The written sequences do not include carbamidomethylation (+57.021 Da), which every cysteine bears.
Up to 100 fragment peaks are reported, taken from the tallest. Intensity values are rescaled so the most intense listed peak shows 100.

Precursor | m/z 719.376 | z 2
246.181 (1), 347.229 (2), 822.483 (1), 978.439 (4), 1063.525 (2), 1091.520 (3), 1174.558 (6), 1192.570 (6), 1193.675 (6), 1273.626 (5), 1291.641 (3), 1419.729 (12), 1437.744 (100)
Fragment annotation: y2 (246.18), y3 (347.23), y8 (822.48), y11 (1193.68), b9 (978.44), b10 (1091.52), b11 (1192.57), b12 (1291.64), b11-H2O (1174.56), b12-H2O (1273.63), a10 (1063.53), precursor (1437.74)
Suggested sequence: EDSQRPGAHLTVK - 0.99
Molecular formula: C60H100N20O21; Calculated monoisotopic mass: 1436.7372 Da; Intensity explained: 92%; Cleavages seen: 6 of 12; Precursor neutral mass: 1436.737 Da; Order not fixed by the main ion series: E1-D2, S3-R5, P6-H9

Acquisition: Sample species: Homo sapiens. The sample: strain: Jurkat T cells with Raji B cells; material: cell lysate; extract: Strep-Tactin affinity purification of PD-1 complexes. Digestion enzyme: trypsin. Instrument used: Orbitrap Fusion Lumos. Multiply charged fragments may be listed at their singly charged m/z, since the data were charge-deconvoluted.